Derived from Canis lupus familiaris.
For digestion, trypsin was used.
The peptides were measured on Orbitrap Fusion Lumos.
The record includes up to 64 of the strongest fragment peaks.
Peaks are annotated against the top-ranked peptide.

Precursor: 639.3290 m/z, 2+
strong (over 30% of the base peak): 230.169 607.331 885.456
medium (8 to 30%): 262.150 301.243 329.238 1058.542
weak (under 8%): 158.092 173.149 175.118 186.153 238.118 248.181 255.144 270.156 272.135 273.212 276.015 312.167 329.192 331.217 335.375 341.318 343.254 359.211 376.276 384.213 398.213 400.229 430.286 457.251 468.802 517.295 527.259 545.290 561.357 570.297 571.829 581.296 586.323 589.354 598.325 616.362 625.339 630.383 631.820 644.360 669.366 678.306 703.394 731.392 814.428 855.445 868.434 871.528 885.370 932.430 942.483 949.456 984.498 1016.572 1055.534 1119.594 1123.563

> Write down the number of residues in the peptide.
Length: 9 residues.

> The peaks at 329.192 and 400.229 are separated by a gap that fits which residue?
The residue mass of alanine (A) is 71.037, which matches the gap of 71.037.

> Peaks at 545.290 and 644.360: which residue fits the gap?
The residue mass of valine (V) is 99.068, which matches the gap of 99.070.

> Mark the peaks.
175.12 y1, 329.19 y3, 400.23 y4, 359.21 b1, 545.29 b2, 644.36 b3, 731.39 b4, 949.46 b6, 158.09 y1-NH3, 255.14 y2-NH3, 312.17 y3-NH3, 570.30 y6-CH4SO, 669.37 y7-CH4SO, 855.45 y8-CH4SO, 814.43 b5-CH4SO, 942.48 b7-CH4SO, 331.22 a1, 517.30 a2, 616.36 a3, 703.39 a4, 607.33 parent-CH4SO 2+, 230.17 cleaved tag

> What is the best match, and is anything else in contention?
(+229.16)-EWVSM(+15.99)AGPR - near certain, 99%

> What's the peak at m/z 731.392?
Peak m/z 731.392 -> b4: the first 4 residues (EWVS), charge 1+.